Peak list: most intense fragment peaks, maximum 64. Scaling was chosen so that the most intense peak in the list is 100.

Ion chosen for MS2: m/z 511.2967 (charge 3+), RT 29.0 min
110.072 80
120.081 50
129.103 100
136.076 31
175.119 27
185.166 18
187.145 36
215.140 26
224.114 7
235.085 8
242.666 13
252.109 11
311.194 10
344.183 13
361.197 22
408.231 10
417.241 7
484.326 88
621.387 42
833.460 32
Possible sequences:
* KTLELNPDHPIVR | 0.90
PTMs: none | Molecular formula: C68H114N20O20 | Calculated mass: 1530.8518 Da | Precursor mass error: +10.7 ppm | Source protein: Heat shock cognate 90 kDa protein (hspD, P54651) | Residues: 600-612 | Taxon: Dictyostelium discoideum | Neutral mass: 1530.868 Da
Fragment ions:
175.12 → y1+
484.33 → y4+
242.67 → y4++
621.39 → y5+
311.19 → y5++
833.46 → y7+
417.24 → y7++
408.23 → y7-H2O++
187.15 → internal TL-CO
215.14 → internal TL
344.18 → internal TLE
110.07 → imm H

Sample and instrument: Origin (species): Dictyostelium discoideum. Proteolysis was carried out with trypsin. Acquisition details: instrument Q Exactive, fragmentation HCD.